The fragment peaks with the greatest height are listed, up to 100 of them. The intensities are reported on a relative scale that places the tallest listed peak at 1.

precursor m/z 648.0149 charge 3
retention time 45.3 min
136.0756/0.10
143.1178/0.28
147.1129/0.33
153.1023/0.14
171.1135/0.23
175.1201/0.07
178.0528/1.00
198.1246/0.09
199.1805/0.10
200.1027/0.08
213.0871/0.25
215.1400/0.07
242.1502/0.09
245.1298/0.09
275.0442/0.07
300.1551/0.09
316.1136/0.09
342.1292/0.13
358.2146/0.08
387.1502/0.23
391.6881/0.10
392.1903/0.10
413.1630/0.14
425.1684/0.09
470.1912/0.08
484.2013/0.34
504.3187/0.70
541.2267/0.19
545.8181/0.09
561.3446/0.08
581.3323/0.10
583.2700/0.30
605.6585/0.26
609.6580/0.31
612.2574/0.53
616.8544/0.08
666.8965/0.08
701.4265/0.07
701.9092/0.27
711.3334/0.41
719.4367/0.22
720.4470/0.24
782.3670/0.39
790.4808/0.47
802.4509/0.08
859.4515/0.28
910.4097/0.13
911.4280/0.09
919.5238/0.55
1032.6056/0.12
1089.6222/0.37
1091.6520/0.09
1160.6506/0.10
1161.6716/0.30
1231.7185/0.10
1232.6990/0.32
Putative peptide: (+57.02)-APDEAAVAAGLEASKPFIK (moderate)
Observed mass: 1941.023 Da
Annotation:
  504.3187 y4+
  919.5238 y8+
  612.2574 b6+
  790.4808 y7+
  711.3334 b7+
  782.3670 b8+
  1089.6222 y10+
  484.2013 internal-PDEAA
  147.1129 y1+
  583.2700 internal-PDEAAV
  143.1178 internal-AV-CO
  213.0871 internal-PD
  387.1502 internal-DEAA
  171.1135 internal-AV
  719.4367 y6+
  541.2267 b5+
  413.1630 internal-PDEA
  342.1292 internal-PDE
  910.4097 b10+
  1032.6056 y9+
  1231.7185 y12+
  1160.6506 y11+
  316.1136 internal-DEA
  198.1246 a2+
  245.1298 internal-PF
  242.1502 internal-AAV
  300.1551 internal-GLE
  470.1912 b4+
  200.1027 internal-AAG
  358.2146 internal-PFI
  701.4265 y6-H2O+

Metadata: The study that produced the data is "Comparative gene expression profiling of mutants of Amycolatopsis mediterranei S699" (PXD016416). Species of origin: Amycolatopsis mediterranei S699. Experimental condition: material: cells. Enzyme used for proteolysis: trypsin. For these measurements the instrument was Q Exactive.